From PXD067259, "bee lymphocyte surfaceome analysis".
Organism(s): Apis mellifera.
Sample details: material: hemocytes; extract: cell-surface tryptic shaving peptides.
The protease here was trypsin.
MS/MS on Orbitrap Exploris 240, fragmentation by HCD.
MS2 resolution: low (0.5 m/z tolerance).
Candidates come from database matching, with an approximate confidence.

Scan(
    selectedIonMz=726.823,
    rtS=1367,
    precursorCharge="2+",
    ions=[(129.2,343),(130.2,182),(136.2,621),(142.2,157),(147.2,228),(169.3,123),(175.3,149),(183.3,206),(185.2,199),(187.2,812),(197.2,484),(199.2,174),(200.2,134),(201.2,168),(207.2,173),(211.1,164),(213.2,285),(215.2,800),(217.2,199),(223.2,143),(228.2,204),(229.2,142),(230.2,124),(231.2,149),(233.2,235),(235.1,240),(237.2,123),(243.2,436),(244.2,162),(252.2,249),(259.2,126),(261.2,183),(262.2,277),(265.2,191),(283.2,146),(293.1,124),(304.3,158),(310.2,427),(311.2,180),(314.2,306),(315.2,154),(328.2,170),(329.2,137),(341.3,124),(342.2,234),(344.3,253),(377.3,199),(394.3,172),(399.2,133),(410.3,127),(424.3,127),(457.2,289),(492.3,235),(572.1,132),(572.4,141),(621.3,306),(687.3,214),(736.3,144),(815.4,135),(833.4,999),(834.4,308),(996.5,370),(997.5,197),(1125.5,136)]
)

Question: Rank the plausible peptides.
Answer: ITLEYPDEDDDK (very strong, 99%)

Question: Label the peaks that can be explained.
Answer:
- y(1), 147.2
- y(2), 262.2
- y(3), 377.3
- y(4), 492.3
- y(5), 621.3
- y(6), 736.3
- y(7), 833.4
- y(8), 996.5
- y(9), 1125.5
- b(2), 215.2
- b(3), 328.2
- b(4), 457.2
- y(1)-H2O, 129.2
- y(7)-H2O, 815.4
- b(2)-H2O, 197.2
- b(3)-H2O, 310.2
- a(2), 187.2
- immonium Y, 136.2
- y(7)+i, 834.4
- y(8)+i, 997.5

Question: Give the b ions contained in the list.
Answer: b2, b3 and b4.